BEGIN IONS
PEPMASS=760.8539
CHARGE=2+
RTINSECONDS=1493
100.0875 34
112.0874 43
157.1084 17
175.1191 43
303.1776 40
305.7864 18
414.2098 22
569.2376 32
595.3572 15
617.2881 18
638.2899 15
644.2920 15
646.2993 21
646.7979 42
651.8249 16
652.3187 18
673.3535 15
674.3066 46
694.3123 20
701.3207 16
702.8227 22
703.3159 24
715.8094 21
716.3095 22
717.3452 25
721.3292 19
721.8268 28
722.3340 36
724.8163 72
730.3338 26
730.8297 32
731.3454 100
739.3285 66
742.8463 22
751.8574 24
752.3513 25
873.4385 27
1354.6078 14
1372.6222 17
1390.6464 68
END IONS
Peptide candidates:
1. VEPLRAELQEGAR and an iron(III) ion in place of three protons (+52.911 Da), position not fixed by the fragments (0.40)
Assigned peaks: {"112.0874": "R-NH3 immonium", "157.1084": "y1-H2O", "175.1191": "y1", "303.1776": "y3", "414.2098": "y4-H2O", "638.2899": "b11++", "673.3535": "y6", "751.8574": "prec-H2O++", "752.3513": "prec-NH3++", "873.4385": "y8"}

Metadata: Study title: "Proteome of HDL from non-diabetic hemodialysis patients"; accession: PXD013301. The biological material was derived from Homo sapiens. Experimental condition: material: HDL from plasma; clinical group: hemodialysis, non-diabetic. The proteins underwent trypsin digestion. Mass spectrometer: Q Exactive.